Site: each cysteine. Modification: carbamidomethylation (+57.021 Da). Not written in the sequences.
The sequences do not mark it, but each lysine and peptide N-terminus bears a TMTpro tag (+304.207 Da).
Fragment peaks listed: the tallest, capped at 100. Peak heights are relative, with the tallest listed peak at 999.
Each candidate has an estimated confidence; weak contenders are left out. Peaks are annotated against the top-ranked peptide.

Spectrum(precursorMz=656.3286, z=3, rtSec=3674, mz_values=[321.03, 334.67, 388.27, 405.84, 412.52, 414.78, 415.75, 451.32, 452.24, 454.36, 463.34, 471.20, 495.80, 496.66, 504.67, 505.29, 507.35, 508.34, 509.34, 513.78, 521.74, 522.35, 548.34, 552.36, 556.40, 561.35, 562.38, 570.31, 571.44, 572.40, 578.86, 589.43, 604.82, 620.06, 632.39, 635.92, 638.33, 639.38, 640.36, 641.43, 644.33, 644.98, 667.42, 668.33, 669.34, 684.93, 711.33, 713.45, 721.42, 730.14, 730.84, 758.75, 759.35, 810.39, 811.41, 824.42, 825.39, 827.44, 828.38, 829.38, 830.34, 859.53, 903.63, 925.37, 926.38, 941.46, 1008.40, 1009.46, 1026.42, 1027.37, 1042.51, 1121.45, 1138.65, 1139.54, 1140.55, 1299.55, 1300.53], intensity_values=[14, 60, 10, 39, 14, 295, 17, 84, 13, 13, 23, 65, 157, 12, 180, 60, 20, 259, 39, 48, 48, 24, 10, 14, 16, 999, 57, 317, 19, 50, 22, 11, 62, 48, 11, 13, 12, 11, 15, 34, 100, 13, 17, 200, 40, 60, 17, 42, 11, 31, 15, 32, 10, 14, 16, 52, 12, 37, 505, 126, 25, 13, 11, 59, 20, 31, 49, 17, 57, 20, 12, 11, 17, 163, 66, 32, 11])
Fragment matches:
451.32 → y1
508.34 → y2
668.33 → y3
334.67 → y3(2+)
828.38 → y4
414.78 → y4(2+)
941.46 → y5
471.20 → y5(2+)
1042.51 → y6
521.74 → y6(2+)
572.40 → y7(2+)
824.42 → b4
925.37 → b5
463.34 → b5(2+)
1026.42 → b6
1139.54 → b7
570.31 → b7(2+)
1299.55 → b8
758.75 → b10(2+)
504.67 → b6-18(2+)
561.35 → b7-18(2+)
641.43 → b8-18(2+)
452.24 → y1 13C
509.34 → y2 13C
669.34 → y3 13C
825.39 → b4 13C
829.38 → y4 13C
926.38 → b5 13C
1027.37 → b6 13C
1140.55 → b7 13C
1300.53 → b8 13C
Best candidate: N[+0.9840]CMLTTICCGK (95%)
Modifications: deamidation on N1
Elemental formula: C68[13C]14H141N17[15N]4O25S4
Theoretical neutral mass: 1965.9641 Da
Matched intensity: 75%
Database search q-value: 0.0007
Stretches of unproven order: N1-L4

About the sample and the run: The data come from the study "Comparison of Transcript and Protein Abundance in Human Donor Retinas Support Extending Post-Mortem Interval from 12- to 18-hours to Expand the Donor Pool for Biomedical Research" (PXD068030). Organism(s): Homo sapiens. Experimental condition: material: retina (macular punch inferior to fovea); mixed in multiplex: post-mortem interval 12 h and 18 h, 7 donors; fraction: high pH fraction 25% acetonitrile. The proteins were cleaved with trypsin. Spectra were acquired by CID fragmentation; the instrument was Orbitrap Eclipse. Low-resolution MS/MS; allow 0.5 m/z on fragment masses.